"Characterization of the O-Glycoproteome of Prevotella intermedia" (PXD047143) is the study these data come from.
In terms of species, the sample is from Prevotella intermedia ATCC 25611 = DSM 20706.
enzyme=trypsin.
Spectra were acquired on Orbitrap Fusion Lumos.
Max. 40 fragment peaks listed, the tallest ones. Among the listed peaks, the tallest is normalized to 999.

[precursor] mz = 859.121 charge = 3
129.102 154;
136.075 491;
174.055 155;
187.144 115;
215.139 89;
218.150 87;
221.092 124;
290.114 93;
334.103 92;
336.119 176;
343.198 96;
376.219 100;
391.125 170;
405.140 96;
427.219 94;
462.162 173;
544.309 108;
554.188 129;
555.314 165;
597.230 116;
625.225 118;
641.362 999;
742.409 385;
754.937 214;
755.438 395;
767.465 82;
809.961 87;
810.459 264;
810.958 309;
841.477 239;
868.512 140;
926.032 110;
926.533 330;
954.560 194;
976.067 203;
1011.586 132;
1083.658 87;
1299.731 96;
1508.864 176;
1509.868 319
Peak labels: y2 +AK at 218.150, y4 +SA at 376.219, y6 +PA at 544.309, y7 +P at 641.362, y8 +T at 742.409, y9 +V at 841.477, y10 +L at 954.560, b2 +YG at 221.092, b3 +D at 336.119, y1-H2O at 129.102, internal TIQ at 343.198, Y immonium at 136.075
Putative IDs:
1. YGDWNVTIQTLSDKLVTPPASAAK 90%
Intensity explained: 41%; Bond coverage: 9 of 23; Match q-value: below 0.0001